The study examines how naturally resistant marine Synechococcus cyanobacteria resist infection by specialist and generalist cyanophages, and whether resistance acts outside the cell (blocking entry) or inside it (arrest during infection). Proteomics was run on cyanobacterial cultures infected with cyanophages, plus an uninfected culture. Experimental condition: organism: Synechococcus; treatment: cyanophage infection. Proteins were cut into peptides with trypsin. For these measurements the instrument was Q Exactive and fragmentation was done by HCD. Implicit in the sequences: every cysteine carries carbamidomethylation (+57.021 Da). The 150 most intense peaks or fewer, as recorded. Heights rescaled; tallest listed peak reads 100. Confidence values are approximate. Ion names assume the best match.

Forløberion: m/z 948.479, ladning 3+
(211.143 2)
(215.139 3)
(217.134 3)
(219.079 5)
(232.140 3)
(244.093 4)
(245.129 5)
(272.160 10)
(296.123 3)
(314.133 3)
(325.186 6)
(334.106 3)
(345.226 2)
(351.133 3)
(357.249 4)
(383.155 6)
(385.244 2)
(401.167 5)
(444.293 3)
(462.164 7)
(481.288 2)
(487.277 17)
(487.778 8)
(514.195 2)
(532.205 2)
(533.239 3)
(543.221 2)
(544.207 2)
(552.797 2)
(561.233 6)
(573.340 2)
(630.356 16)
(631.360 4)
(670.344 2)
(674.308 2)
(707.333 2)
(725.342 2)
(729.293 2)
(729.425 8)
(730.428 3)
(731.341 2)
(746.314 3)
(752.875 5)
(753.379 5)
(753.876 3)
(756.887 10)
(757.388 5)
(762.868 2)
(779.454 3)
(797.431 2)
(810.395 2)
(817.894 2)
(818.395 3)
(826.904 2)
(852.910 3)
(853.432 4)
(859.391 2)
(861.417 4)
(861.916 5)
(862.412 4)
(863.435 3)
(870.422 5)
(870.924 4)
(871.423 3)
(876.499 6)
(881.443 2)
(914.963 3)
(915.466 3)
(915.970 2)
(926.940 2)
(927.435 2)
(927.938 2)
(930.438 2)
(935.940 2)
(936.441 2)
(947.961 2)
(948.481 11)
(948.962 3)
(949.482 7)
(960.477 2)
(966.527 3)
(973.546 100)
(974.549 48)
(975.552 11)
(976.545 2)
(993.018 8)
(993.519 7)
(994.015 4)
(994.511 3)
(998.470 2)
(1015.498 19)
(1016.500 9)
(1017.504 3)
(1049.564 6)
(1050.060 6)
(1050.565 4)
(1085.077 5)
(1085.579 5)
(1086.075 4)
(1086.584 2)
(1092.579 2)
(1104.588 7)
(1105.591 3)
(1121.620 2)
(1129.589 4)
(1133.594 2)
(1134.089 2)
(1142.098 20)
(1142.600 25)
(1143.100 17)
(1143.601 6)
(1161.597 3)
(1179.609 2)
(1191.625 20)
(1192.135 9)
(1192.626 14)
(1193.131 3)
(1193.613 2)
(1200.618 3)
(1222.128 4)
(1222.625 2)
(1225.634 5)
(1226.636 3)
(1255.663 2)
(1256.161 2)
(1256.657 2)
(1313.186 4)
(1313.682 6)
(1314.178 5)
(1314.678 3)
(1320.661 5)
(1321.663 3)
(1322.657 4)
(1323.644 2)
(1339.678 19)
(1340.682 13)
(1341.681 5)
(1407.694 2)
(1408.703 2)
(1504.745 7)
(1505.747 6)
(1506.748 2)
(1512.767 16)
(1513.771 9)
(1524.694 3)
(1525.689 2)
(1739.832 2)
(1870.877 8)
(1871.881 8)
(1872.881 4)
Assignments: y2 +GR at 232.140; y3 +L at 345.226; y4 +V at 444.293; y5 +E at 573.340; y6 +G at 630.356; y7 +V at 729.425; y8 +F at 876.499; y9 +P at 973.546; y9++ at 487.277; y10 +M at 1104.588; y10++ at 552.797; y11 +S at 1191.625; y12 +E at 1320.661; y13 +S at 1407.694; y14 +P at 1504.745; y14++ at 752.875; y17++ +PLN at 914.963; y18++ +R at 993.018; y19++ +L at 1049.564; y20++ +A at 1085.077; y21++ +N at 1142.098; y23++ +QV at 1255.663; y24++ +D at 1313.186; b2 +SM at 219.079; b3 +D at 334.106; b4 +Q at 462.164; b5 +V at 561.233; b7 +NA at 746.314; b8 +L at 859.391; b9 +R at 1015.498; b11 +PL at 1225.634; b12 +N at 1339.678; b12++ at 670.344; b15++ +PSE at 826.904; b16 +S at 1739.832; b16++ at 870.422; b17 +M at 1870.877; b17++ at 935.940; y21-NH3++ at 1133.594; b5-H2O at 543.221; b5-NH3 at 544.207; b7-NH3 at 729.293; b9-NH3 at 998.470; b12-NH3 at 1322.657; b15-H2O++ at 817.894; b15-NH3++ at 818.395; b16-H2O++ at 861.417; b17-H2O++ at 926.940; b17-NH3++ at 927.435; a5 at 533.239; precursor+++ at 948.481; int. PL at 211.143; int. PF-CO at 217.134; int. DQ at 244.093; int. PF at 245.129; int. PSE-H2O at 296.123; int. PSE at 314.133; int. PLN at 325.186; int. PSES at 401.167; int. RPLN at 481.288; int. PSESM at 532.205; y9++ M+1 at 487.778; y6 M+1 at 631.360; y7 M+1 at 730.428; y14++ M+1 at 753.379; y14++ M+2 at 753.876; b16-H2O++ M+1 at 861.916; b16-H2O++ M+2 at 862.412; b16++ M+1 at 870.924; b16++ M+2 at 871.423; y17++ M+1 at 915.466; y17++ M+2 at 915.970; b17-NH3++ M+1 at 927.938; b17++ M+1 at 936.441; y9 M+1 at 974.549; y9 M+2 at 975.552; y18++ M+1 at 993.519; y18++ M+2 at 994.015; y18++ M+3 at 994.511; b9 M+1 at 1016.500; b9 M+2 at 1017.504; y19++ M+1 at 1050.060; y19++ M+2 at 1050.565; y20++ M+1 at 1085.579; y20++ M+2 at 1086.075; y20++ M+3 at 1086.584; y10 M+1 at 1105.591; y21-NH3++ M+1 at 1134.089; y21++ M+1 at 1142.600; y21++ M+2 at 1143.100; y21++ M+3 at 1143.601; y11 M+1 at 1192.626; b11 M+1 at 1226.636; y23++ M+1 at 1256.161; y23++ M+2 at 1256.657; y24++ M+1 at 1313.682; y24++ M+2 at 1314.178; y24++ M+3 at 1314.678; y12 M+1 at 1321.663; b12 M+1 at 1340.682; b12 M+2 at 1341.681; y13 M+1 at 1408.703; y14 M+1 at 1505.747; y14 M+2 at 1506.748; b17 M+1 at 1871.881; b17 M+2 at 1872.881
Top candidate: SMDQVNALRPLNPSESMPFVGEVLGR
Certainty: 99%
Modifications: none
Chemical formula: C122H199N35O39S2
Intensity explained: 81%
Bonds covered: 22 of 25
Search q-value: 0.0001
Measured neutral mass: 2842.415 Da